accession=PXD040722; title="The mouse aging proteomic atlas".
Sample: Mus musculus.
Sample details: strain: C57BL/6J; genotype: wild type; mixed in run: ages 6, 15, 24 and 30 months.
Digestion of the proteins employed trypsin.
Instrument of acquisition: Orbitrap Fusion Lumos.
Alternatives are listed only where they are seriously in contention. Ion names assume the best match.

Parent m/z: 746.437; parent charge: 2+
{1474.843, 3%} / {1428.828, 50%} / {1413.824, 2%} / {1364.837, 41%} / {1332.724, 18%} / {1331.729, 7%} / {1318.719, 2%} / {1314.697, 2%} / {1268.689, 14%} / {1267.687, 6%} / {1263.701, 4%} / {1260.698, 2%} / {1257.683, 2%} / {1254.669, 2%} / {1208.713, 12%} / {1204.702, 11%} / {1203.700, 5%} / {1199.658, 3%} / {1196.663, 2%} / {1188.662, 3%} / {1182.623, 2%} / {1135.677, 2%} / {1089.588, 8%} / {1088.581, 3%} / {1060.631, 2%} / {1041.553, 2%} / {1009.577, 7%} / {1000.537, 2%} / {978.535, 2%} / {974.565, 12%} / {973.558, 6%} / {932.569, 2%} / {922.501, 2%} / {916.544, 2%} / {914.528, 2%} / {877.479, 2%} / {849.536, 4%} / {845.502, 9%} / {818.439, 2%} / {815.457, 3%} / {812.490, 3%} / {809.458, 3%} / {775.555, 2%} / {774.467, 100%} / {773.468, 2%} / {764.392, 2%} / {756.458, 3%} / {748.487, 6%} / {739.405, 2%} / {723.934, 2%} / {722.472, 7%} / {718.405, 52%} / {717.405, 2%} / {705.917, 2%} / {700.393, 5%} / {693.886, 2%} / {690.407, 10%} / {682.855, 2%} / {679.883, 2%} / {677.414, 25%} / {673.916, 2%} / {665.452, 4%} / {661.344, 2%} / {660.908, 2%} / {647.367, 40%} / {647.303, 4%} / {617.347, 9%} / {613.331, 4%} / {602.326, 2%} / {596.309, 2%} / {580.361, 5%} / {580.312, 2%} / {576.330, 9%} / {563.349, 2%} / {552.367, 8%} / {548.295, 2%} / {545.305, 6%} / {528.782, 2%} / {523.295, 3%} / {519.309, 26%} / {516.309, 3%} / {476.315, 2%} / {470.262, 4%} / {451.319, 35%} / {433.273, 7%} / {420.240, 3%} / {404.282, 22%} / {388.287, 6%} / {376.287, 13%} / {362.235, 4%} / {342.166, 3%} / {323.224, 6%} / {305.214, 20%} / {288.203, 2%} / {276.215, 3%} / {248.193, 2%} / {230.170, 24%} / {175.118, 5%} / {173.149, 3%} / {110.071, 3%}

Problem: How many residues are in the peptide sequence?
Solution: The peptide is 9 residues long.

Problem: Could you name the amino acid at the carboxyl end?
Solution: The residue is lysine (K).

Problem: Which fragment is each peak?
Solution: y1 +K[+304.2071] 451.319, y2 +E 580.361, y3 +P 677.414, y4 +P 774.467, y5 +A 845.502, y6 +A 916.544, y7 +G 973.558, y8 +D 1088.581, b1 +[+304.2071]-V 404.282, b2 +D 519.309, b3 +G 576.330, b4 +A 647.367, b5 +A 718.405, b6 +P 815.457, b8 +PE 1041.553, y4-H2O 756.458, b5-H2O 700.393, a1 376.287, a5 690.407, tag ion 305.214

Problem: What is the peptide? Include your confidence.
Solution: [+304.2071]-VDGAAPPEK[+304.2071] (prob. 99%)

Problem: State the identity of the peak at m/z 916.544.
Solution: Peak at m/z 916.544, assigned y6: the last 6 residues (AAPPEK), charge 1+.

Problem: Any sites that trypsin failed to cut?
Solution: No missed sites.

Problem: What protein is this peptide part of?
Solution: All-trans-retinol dehydrogenase [NAD(+)] ADH7 (Adh7, Q64437), residues 160 to 168.

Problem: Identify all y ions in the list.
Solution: y1, y2, y3, y4, y5, y6, y7 and y8.